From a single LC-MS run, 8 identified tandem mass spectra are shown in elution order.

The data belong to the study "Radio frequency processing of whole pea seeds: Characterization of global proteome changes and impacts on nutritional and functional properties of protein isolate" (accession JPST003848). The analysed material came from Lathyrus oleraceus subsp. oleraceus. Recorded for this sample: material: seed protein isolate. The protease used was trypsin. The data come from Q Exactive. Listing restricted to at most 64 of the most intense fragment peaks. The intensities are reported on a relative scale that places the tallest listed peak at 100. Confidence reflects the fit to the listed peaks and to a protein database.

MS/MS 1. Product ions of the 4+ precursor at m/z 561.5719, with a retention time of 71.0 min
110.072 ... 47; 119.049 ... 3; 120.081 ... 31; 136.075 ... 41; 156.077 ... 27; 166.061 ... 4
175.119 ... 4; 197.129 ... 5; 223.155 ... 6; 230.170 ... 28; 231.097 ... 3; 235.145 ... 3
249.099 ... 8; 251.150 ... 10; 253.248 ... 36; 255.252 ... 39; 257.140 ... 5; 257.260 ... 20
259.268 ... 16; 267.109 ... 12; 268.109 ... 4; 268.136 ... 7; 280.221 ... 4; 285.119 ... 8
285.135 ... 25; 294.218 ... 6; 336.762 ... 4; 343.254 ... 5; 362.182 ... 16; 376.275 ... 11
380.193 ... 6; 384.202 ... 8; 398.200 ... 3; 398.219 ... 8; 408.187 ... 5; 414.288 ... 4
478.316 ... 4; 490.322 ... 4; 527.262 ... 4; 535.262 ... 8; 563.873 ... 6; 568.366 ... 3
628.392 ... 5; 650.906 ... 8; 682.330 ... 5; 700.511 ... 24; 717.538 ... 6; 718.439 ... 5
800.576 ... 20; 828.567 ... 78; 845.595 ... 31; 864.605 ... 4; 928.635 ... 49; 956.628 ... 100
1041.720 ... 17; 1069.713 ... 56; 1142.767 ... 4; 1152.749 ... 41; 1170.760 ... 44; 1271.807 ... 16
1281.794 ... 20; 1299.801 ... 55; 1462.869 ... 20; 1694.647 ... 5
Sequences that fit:
* [TMT6plex]-K[TMT6plex]LQQLTEYVFHLEH, probability 99%
Calculated monoisotopic mass: 2242.2516 Da | Share of listed intensity explained: 76% | Backbone bonds with an ion: 13 of 13 | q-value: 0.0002 | Observed mass: 2242.258 Da
Peak labels: 110.072 is immonium H, 120.081 is immonium F, 136.075 is immonium Y, 156.077 is y1, 223.155 is internal HL-CO, 230.170 is intact tag, 231.097 is internal TE, 251.150 is internal HL, 257.140 is internal FH-CO, 267.109 is y2-H2O, 268.136 is y4(2+), 285.119 is y2, 285.135 is internal FH, 294.218 is b1(2+), 380.193 is y3-H2O, 384.202 is internal VFH, 398.200 is y3, 398.219 is internal FHL, 527.262 is internal FHLE, 535.262 is y4, 682.330 is y5, 700.511 is b2, 800.576 is a3, 828.567 is b3, 928.635 is a4, 956.628 is b4, 1041.720 is a5, 1069.713 is b5, 1142.767 is a6, 1152.749 is b6-H2O, 1170.760 is b6, 1271.807 is a7, 1281.794 is b7-H2O, 1299.801 is b7, 1462.869 is b8

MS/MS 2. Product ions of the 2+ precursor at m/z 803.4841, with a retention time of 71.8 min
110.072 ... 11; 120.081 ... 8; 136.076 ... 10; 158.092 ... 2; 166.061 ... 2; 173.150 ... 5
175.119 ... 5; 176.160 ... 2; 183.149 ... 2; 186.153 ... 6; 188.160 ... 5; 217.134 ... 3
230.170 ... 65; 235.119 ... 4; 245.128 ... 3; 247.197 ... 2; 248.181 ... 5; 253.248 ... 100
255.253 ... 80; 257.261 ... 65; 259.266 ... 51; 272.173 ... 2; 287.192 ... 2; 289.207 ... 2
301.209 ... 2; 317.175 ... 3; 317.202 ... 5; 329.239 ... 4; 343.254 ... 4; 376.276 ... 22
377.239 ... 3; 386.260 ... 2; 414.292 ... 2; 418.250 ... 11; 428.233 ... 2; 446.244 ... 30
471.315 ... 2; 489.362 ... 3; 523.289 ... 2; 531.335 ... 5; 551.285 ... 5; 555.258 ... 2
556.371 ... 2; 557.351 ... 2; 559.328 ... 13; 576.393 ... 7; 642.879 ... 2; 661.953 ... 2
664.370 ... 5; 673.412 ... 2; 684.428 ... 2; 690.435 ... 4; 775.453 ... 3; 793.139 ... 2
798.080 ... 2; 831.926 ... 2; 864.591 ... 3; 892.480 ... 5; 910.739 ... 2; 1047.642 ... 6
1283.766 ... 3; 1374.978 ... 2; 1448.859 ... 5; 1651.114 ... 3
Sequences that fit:
* [TMT6plex]-SELPFLNSLK[TMT6plex], probability 99%
Calculated monoisotopic mass: 1604.9543 Da | Share of listed intensity explained: 29% | Backbone bonds with an ion: 7 of 9 | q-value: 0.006 | Observed mass: 1604.954 Da
Peak labels: 120.081 is immonium F, 230.170 is intact tag, 289.207 is a1, 317.202 is b1, 376.276 is y1, 418.250 is a2, 428.233 is b2-H2O, 446.244 is b2, 489.362 is y2, 531.335 is a3, 559.328 is b3, 576.393 is y3, 673.412 is y4-NH3, 690.435 is y4, 1047.642 is y7

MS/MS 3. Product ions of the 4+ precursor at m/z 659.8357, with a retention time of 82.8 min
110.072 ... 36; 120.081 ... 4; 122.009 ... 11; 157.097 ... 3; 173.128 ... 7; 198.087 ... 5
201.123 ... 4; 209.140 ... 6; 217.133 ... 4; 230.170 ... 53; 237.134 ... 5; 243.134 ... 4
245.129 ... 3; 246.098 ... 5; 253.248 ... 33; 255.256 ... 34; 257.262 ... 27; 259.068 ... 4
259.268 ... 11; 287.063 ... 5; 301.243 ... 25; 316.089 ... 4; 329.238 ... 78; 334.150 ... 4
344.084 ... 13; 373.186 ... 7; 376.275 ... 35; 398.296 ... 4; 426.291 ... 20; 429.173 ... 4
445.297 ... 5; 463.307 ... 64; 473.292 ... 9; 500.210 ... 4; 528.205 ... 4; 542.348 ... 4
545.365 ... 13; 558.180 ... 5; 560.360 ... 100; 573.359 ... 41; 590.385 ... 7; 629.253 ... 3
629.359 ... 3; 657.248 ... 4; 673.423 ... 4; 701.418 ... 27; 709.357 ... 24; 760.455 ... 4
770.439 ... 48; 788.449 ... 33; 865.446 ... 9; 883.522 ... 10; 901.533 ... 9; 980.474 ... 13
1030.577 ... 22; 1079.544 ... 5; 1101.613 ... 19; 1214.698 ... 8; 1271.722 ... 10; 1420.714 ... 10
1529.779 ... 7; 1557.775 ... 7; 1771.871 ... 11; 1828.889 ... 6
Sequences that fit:
* [+229.1629]-VPFQSLEALGC[+45.9877]HVDGVC[+45.9877]PSK[+229.1629], probability 90%
Observed mass: 2635.314 Da
Peak labels: 110.072 is immonium H, 120.081 is immonium F, 157.097 is internal GV, 173.128 is internal SL-CO, 201.123 is internal SL, 209.140 is internal HV-CO, 217.133 is internal PF-CO, 230.170 is intact tag, 237.134 is internal HV, 243.134 is internal LE, 245.129 is internal PF, 259.068 is internal C[+45.9877]H-CO, 287.063 is internal C[+45.9877]H, 301.243 is a1, 329.238 is b1, 344.084 is internal GC[+45.9877]H, 373.186 is internal PFQ, 376.275 is y1, 398.296 is a2, 426.291 is b2, 445.297 is y2-H2O, 463.307 is y2, 542.348 is y3-H2O, 545.365 is a3, 560.360 is y3, 573.359 is b3, 673.423 is a4, 701.418 is b4, 709.357 is y4, 760.455 is a5, 770.439 is b5-H2O, 788.449 is b5, 865.446 is y6, 883.522 is b6-H2O, 901.533 is b6, 980.474 is y7, 1030.577 is b7, 1079.544 is y8, 1101.613 is b8, 1214.698 is b9, 1271.722 is b10, 1420.714 is b11, 1529.779 is a12, 1557.775 is b12, 1771.871 is b14, 1828.889 is b15

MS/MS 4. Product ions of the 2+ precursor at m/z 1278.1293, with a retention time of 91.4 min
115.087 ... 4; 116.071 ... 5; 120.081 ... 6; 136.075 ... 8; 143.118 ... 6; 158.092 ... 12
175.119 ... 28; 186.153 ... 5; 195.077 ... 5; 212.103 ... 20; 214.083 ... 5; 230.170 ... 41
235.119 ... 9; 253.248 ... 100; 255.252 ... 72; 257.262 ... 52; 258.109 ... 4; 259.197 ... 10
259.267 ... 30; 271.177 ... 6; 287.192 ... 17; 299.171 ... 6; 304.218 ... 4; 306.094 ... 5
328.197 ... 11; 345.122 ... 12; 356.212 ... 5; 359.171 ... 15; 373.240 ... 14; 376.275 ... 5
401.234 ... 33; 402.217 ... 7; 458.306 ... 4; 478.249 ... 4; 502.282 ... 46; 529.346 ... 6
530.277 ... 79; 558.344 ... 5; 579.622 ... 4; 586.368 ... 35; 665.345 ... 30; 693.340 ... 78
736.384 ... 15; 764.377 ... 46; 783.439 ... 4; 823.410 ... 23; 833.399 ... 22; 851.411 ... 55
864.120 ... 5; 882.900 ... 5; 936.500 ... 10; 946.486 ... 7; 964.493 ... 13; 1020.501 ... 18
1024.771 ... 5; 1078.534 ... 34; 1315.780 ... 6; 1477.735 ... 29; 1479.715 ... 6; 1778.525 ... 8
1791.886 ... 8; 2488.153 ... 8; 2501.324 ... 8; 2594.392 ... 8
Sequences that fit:
* [+229.1629]-GNEYASLNPNFVGC[+45.9877]VEGALGIR, probability 90%
Observed mass: 2554.244 Da
Peak labels: 120.081 is immonium F, 136.075 is immonium Y, 158.092 is y1-NH3, 175.119 is y1, 212.103 is internal NP, 230.170 is intact tag, 258.109 is internal EGA, 259.197 is a1, 271.177 is y2-NH3, 287.192 is b1, 299.171 is internal GALG, 306.094 is internal VGC[+45.9877], 328.197 is y3-NH3, 359.171 is internal PNF, 373.240 is a2, 401.234 is b2, 458.306 is y4, 502.282 is a3, 529.346 is y5, 530.277 is b3, 586.368 is y6, 665.345 is a4, 693.340 is b4, 736.384 is a5, 764.377 is b5, 823.410 is a6, 833.399 is b6-H2O, 851.411 is b6, 936.500 is a7, 946.486 is b7-H2O, 964.493 is b7, 1020.501 is y10, 1078.534 is b8, 1477.735 is y14, 1791.886 is y17

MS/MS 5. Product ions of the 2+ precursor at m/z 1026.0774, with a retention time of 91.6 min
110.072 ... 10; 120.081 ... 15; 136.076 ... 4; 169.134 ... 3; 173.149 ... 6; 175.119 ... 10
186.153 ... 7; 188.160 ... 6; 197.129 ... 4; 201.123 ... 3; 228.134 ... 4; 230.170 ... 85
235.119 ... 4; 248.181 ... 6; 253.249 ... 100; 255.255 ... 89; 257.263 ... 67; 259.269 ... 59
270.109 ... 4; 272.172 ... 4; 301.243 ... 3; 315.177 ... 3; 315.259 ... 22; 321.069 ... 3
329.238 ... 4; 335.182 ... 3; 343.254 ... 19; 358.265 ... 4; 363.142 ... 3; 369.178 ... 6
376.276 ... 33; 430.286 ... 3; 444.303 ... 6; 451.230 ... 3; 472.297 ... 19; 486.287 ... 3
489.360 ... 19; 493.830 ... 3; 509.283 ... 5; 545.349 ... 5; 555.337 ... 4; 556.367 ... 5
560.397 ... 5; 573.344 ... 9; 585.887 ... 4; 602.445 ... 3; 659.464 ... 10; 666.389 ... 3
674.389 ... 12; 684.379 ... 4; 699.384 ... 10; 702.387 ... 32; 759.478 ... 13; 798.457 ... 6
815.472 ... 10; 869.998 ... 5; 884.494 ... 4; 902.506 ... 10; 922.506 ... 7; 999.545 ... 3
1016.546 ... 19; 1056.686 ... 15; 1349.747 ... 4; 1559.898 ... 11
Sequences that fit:
* [+229.1629]-IETELSNIC[+45.9877]NGILK[+229.1629], probability 90%
Observed mass: 2050.140 Da
Peak labels: 230.170 is intact tag, 315.259 is a1, 321.069 is internal C[+45.9877]NG, 343.254 is b1, 358.265 is y1-H2O, 376.276 is y1, 444.303 is a2, 472.297 is b2, 489.360 is y2, 545.349 is a3, 555.337 is b3-H2O, 573.344 is b3, 602.445 is y3, 659.464 is y4, 674.389 is a4, 684.379 is b4-H2O, 702.387 is b4, 815.472 is b5, 884.494 is b6-H2O, 902.506 is b6, 922.506 is y6, 1016.546 is b7, 1349.747 is y10

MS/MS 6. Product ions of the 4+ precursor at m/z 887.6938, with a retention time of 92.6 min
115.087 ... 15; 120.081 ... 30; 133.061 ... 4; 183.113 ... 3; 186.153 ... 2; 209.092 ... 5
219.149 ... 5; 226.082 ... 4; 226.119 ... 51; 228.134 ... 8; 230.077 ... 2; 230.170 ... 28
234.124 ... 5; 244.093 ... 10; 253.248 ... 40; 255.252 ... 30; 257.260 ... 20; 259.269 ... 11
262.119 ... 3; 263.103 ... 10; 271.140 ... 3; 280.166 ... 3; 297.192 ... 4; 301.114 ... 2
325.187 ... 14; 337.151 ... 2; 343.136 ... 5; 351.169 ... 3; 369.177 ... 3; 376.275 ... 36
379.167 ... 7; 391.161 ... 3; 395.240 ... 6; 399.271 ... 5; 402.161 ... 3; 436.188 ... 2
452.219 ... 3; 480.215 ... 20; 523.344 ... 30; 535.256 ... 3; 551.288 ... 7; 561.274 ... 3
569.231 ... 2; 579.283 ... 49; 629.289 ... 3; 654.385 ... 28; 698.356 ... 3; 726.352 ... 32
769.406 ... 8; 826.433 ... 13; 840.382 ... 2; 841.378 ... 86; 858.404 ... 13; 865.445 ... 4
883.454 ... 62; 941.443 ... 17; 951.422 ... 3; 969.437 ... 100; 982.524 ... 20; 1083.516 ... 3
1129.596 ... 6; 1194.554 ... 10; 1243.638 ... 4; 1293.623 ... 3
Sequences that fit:
* [+229.1629]-C[+45.9877]TVFDQPQVVGNLTGNENLNFVGGDMFK[+229.1629], probability 90%
Observed mass: 3546.746 Da
Peak labels: 120.081 is immonium F, 226.119 is internal QP, 228.134 is internal QV, 230.077 is internal GGD, 230.170 is intact tag, 234.124 is internal NF-CO, 244.093 is internal DQ, 262.119 is internal NF, 263.103 is internal FD, 271.140 is internal VGN, 301.114 is internal GNE, 325.187 is internal PQV, 351.169 is a1, 376.275 is y1, 379.167 is b1, 391.161 is internal FDQ, 402.161 is internal TGNE, 452.219 is a2, 480.215 is b2, 523.344 is y2, 551.288 is a3, 561.274 is b3-H2O, 579.283 is b3, 654.385 is y3, 698.356 is a4, 726.352 is b4, 769.406 is y4, 826.433 is y5, 841.378 is b5, 865.445 is y6-H2O, 883.454 is y6, 941.443 is a6, 951.422 is b6-H2O, 969.437 is b6, 982.524 is y7, 1129.596 is y8, 1194.554 is b8, 1243.638 is y9, 1293.623 is b9

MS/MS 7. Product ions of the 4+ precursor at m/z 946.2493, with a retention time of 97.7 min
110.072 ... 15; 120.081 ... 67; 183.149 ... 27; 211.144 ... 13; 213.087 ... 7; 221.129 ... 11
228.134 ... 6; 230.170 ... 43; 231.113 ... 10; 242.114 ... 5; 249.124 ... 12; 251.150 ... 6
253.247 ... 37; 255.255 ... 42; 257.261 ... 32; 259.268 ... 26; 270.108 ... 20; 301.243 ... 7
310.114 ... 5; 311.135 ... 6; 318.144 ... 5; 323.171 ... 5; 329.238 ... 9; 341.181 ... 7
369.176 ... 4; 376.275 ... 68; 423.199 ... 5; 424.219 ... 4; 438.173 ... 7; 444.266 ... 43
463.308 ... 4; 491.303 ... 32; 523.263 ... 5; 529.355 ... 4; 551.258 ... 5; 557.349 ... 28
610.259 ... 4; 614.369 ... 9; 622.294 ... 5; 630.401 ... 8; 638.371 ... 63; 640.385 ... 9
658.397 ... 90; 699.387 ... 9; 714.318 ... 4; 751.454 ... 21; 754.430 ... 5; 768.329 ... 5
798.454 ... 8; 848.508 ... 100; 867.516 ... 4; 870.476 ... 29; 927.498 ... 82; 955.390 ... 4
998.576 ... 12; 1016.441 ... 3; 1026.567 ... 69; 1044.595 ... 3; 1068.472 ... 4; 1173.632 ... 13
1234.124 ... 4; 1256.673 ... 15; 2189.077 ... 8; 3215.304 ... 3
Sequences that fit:
* [TMT6plex]-VDLTPDGVFTFSATAGAGDHLYELNLPLFDK[TMT6plex], probability 90%
Calculated monoisotopic mass: 3780.9656 Da | Share of listed intensity explained: 78% | Backbone bonds with an ion: 14 of 30 | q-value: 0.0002 | Observed mass: 3780.968 Da
Peak labels: 110.072 is immonium H, 120.081 is immonium F, 183.149 is internal LP-CO, 211.144 is internal LP, 213.087 is internal PD, 221.129 is internal FT-CO, 228.134 is internal LN, 230.170 is intact tag, 231.113 is internal FT-H2O, 249.124 is internal FT, 251.150 is internal HL, 270.108 is internal PDG, 301.243 is a1, 310.114 is internal GDH, 329.238 is b1, 369.176 is internal PDGV, 376.275 is y1, 423.199 is internal GDHL, 444.266 is b2, 491.303 is y2, 529.355 is a3, 557.349 is b3, 630.401 is a4, 638.371 is y3, 640.385 is b4-H2O, 658.397 is b4, 751.454 is y4, 848.508 is y5, 870.476 is b6, 927.498 is b7, 998.576 is a8, 1026.567 is b8, 1173.632 is b9, 1256.673 is b10-H2O, 2189.077 is b20

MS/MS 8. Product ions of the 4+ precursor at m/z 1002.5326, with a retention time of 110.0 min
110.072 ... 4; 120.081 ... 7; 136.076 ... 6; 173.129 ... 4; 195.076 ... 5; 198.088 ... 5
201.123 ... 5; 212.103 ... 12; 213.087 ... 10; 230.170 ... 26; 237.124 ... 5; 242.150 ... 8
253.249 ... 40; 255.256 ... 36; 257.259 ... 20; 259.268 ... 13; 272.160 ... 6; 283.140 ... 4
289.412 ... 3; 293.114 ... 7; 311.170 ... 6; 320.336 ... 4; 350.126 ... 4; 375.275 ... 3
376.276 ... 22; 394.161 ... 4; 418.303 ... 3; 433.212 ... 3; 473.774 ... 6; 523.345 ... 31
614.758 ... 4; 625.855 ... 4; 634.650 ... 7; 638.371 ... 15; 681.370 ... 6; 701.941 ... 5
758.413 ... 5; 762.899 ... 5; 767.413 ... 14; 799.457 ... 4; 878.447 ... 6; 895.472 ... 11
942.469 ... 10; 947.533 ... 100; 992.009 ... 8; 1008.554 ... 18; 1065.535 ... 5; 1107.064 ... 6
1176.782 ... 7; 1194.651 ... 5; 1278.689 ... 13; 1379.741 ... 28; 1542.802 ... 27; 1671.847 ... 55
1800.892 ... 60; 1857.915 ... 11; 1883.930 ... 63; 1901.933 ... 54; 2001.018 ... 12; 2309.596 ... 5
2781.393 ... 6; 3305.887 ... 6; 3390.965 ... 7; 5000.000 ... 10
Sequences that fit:
* [TMT6plex]-MK[TMT6plex]NDPSFTYEETVQTAISALQSVLQEDFK[TMT6plex], probability 99%
Calculated monoisotopic mass: 4006.0854 Da | Share of listed intensity explained: 71% | Backbone bonds with an ion: 15 of 28 | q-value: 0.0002 | Observed mass: 4006.101 Da
Peak labels: 120.081 is immonium F, 136.076 is immonium Y, 173.129 is internal TV-CO, 201.123 is internal TV, 213.087 is internal DP, 230.170 is intact tag, 242.150 is internal LQ, 272.160 is internal AIS, 293.114 is internal YE, 376.276 is y1, 394.161 is internal TYE, 433.212 is internal PSFT, 523.345 is y2, 638.371 is y3, 681.370 is b8-H2O(2+), 762.899 is b9-H2O(2+), 767.413 is y4, 878.447 is y5-NH3, 895.472 is y5, 942.469 is b12-H2O(2+), 947.533 is b4, 992.009 is b13-H2O(2+), 1008.554 is y6, 1194.651 is y8, 1278.689 is b7, 1379.741 is b8, 1542.802 is b9, 1671.847 is b10, 1800.892 is b11, 1883.930 is b12-H2O, 1901.933 is b12, 2001.018 is b13